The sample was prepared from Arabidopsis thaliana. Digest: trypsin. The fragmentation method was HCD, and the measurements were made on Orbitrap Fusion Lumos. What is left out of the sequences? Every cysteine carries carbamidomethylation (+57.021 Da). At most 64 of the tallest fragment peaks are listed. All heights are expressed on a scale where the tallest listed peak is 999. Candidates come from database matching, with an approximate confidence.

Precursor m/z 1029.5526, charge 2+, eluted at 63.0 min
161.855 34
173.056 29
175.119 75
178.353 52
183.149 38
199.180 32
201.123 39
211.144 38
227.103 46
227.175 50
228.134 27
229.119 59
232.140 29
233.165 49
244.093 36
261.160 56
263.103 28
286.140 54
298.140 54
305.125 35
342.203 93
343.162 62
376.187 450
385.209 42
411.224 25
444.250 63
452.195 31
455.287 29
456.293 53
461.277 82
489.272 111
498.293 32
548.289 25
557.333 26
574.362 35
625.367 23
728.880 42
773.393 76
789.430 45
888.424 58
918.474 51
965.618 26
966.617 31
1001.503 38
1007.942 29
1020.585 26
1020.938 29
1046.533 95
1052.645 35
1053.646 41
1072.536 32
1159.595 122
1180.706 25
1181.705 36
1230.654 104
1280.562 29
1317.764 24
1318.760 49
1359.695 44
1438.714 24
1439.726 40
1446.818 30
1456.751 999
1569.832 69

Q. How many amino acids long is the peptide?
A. It has 17 residues.

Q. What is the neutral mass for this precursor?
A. In daltons, 2057.091, from (m/z − 1.00728) × 2.

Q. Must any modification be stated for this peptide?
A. The answer is no.

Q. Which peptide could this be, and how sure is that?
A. LFDLLPEAIQEQLMLER
Certainty: very strong, 99%
Not ruled out: none

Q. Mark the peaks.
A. 175.119 [y1] | 548.289 [y4] | 789.430 [y6] | 918.474 [y7] | 1046.533 [y8] | 1230.654 [y10] | 1359.695 [y11] | 1456.751 [y12] | 728.880 [y12++] | 1569.832 [y13] | 261.160 [b2] | 376.187 [b3] | 489.272 [b4] | 1439.726 [y12-NH3] | 233.165 [a2] | 461.277 [a4] | 183.149 [int(LP-CO)] | 199.180 [int(LL-CO)] | 201.123 [int(DL-CO)] | 211.144 [int(LP)] | 227.103 [int(PE)] | 227.175 [int(LL)] | 229.119 [int(DL)] | 263.103 [int(FD)] | 298.140 [int(PEA)] | 342.203 [int(DLL)] | 411.224 [int(LPEA)]

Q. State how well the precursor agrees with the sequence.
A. The theoretical value, m/z 1029.5506, yields a relative error of +1.9 ppm.

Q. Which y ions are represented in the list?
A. y1, y4, y6, y7, y8, y10, y11, y12 and y13.